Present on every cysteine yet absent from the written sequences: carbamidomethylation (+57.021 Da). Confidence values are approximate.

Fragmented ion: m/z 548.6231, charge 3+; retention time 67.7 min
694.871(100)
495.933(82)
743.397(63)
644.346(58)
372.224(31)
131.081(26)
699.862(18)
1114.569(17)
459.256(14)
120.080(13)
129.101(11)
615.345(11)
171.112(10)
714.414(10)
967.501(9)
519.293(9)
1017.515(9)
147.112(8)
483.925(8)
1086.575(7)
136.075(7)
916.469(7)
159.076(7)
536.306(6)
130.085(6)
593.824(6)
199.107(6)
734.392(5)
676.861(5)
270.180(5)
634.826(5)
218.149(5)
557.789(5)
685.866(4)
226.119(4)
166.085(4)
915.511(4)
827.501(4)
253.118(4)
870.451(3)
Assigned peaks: y(1) +K = 147.112; y(2) +A = 218.149; y(4) +PG = 372.224; y(5) +F = 519.293; y(8) +PLW = 915.511; y(9)++ +R = 536.306; y(10)++ +D = 593.824; y(11)++ +T = 644.346; y(12)++ +T = 694.871; y(13)++ +P = 743.397; y(13)+++ = 495.933; b(2) +SA = 159.076; y(1)-H2O = 129.101; y(1)-NH3 = 130.085; y(12)-H2O++ = 685.866; y(13)-H2O++ = 734.392; a(2) = 131.081; internal PT-CO = 171.112; internal PT = 199.107; internal PGA = 226.119; immonium F = 120.080
First choice: SAPTTDRPLWFPGAK, confident
Matched intensity: 75%; Cleavages seen: 10 of 14; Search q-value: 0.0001; Observed mass: 1642.847 Da; Order not fixed by the main ion series: S1-A2, P8-W10, P12-G13
Likely interfering peptide: GVLLVGVPGTGK, charge 2, m/z 548.84; its peaks: b(3) = 270.180; y(5) = 459.256; y(7) = 615.345; y(8) = 714.414; y(9) = 827.501

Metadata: The material is from Lathyrus oleraceus. Experimental condition: material: chloroplast membrane fraction; extract: sucrose gradient membrane fraction, in-gel tryptic digest. Digestion enzyme: trypsin. These spectra were measured on Orbitrap Eclipse.